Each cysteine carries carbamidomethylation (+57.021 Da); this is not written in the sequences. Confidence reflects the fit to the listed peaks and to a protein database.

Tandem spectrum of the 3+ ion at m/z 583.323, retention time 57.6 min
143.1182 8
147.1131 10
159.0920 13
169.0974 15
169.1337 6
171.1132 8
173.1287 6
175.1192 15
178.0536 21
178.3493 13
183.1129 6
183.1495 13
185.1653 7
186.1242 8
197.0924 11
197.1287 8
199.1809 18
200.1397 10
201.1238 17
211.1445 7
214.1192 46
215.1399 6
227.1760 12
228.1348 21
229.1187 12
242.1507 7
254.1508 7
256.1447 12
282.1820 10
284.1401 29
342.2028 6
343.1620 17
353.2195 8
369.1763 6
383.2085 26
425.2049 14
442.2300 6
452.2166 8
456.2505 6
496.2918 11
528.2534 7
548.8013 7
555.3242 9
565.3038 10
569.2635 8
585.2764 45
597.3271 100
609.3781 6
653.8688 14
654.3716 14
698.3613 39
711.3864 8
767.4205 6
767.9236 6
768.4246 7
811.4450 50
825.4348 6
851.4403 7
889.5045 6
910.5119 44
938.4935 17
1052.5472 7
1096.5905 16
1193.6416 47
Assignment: VNLDIPWVILGHSER
Confidence in the match: almost certain, 99%
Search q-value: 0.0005
From protein: Triosephosphate isomerase, cytosolic (CTIMC, P48491)
Protein positions: 85-99
Taxon: Arabidopsis thaliana
Neutral mass: 1746.947 Da
Specificity: one end was not made by the enzyme
Assignments: internal LG-CO (143.1182) | Imm-W (159.0920) | internal LG (171.1132) | y(1) (175.1192) | internal IP-CO (183.1495) | a(2) (186.1242) | b(2)-NH3 (197.0924) | internal IL-CO (199.1809) | internal NL-CO (200.1397) | internal LD-CO (201.1238) | internal IP (211.1445) | b(2) (214.1192) | internal IL (227.1760) | internal NL (228.1348) | internal LD (229.1187) | internal PW-CO (256.1447) | internal PW (284.1401) | internal LDI (342.2028) | internal NLD (343.1620) | internal PWV (383.2085) | b(4)-NH3 (425.2049) | b(4) (442.2300) | internal IPWV (496.2918) | y(4) (528.2534) | y(9) 2+ (548.8013) | y(5) (585.2764) | y(10) 2+ (597.3271) | internal PWVIL (609.3781) | y(11) 2+ (653.8688) | y(11) 2+ isotope (654.3716) | y(6) (698.3613) | y(12) 2+ (711.3864) | y(13) 2+ (767.9236) | y(13) 2+ isotope (768.4246) | y(7) (811.4450) | y(8) (910.5119) | y(9) (1096.5905) | y(10) (1193.6416)

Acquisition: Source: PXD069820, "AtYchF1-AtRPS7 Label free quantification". This one is from Arabidopsis thaliana. Experimental condition: material: whole seedlings; time: 11 days old. Proteolysis was carried out with trypsin. The measurements used Orbitrap Fusion Lumos as the mass spectrometer and HCD for fragmentation.